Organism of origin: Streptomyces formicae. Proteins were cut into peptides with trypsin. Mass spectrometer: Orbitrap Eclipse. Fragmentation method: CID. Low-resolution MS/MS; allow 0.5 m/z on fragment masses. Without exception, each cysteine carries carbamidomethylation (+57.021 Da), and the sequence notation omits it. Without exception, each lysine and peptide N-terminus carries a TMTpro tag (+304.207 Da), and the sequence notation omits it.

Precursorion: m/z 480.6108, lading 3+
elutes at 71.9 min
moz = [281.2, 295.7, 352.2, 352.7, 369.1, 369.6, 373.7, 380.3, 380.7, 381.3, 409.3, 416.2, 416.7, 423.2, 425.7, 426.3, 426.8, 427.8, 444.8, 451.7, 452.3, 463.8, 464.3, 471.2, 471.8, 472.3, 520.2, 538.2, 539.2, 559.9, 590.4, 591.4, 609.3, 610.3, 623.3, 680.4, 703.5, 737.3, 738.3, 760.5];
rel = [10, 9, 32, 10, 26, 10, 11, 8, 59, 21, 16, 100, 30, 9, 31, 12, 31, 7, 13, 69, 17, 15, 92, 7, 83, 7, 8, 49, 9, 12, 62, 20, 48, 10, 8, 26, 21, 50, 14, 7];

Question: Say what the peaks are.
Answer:
369.1: y7++
380.7: b5++
416.2: b6++
423.2: y3
425.7: y8++
451.7: b7++
520.2: y4-H2O
538.2: y4
539.2: y4 isotope
559.9: b9++
590.4: b3
591.4: b3 isotope
609.3: y5
610.3: y5 isotope
680.4: y6
703.5: b4
737.3: y7
738.3: y7 isotope
760.5: b5

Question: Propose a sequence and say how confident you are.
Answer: SVVLGAADTFR
Conf.: 99%

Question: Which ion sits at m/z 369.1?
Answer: That peak, m/z 369.1, is y7++: the last 7 residues (GAADTFR), charge 2+.

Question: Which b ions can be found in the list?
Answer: b3, b4, b5, b6, b7 and b9.

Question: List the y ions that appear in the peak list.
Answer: y3, y4, y5, y6, y7 and y8.